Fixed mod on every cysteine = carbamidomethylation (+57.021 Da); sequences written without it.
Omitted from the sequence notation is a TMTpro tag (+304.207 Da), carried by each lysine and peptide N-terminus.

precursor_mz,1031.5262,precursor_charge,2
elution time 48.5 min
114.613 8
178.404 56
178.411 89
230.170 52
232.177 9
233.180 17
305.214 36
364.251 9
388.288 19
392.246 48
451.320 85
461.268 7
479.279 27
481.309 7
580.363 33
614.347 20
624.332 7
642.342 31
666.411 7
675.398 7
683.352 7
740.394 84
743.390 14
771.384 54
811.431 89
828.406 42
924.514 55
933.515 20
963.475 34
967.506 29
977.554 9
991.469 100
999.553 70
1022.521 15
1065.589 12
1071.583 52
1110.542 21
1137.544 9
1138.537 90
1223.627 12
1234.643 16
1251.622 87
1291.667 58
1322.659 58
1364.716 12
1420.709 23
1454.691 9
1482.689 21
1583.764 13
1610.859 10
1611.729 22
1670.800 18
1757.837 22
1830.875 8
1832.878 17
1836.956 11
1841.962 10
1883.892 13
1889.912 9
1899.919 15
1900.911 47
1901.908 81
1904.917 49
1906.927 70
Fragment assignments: tag ion 305.214, a1 364.251, b1 392.246, y1 451.320, b2-H2O 461.268, b2 479.279, y2 580.363, a3 614.347, b3-H2O 624.332, b3 642.342, y3 740.394, a4 743.390, b4 771.384, y4 811.431, b5 828.406, y5 924.514, a6 963.475, b6 991.469, p-H2O++ 1022.521, y6 1071.583, a7 1110.542, b7 1138.537, a8 1223.627, y7 1234.643, b8 1251.622, y8 1291.667, b9 1322.659, y9 1420.709, a10 1454.691, b10 1482.689, y10 1583.764, b11 1611.729, y11 1670.800
Candidate sequences:
  SSYEGYFLACEK (prob. 99%)
Mods: only the fixed ones; Matched intensity: 62%; Bonds covered: 11 of 11; Precursor neutral mass: 2061.038 Da; Cleavage: one end was not made by the enzyme

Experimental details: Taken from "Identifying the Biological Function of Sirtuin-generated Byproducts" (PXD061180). The sample derives from Homo sapiens. Conditions of this sample: strain: HCT116; material: cell lysate; extract: soluble fraction after 48-58 °C heat gradient; multiplexed treatments: water control, O-acetyl-ADP-ribose, ADP-ribose, nicotinamide, NAD, AMP (1 mM each). The digestion used trypsin. Instrument = Orbitrap Fusion Lumos; fragmentation = HCD.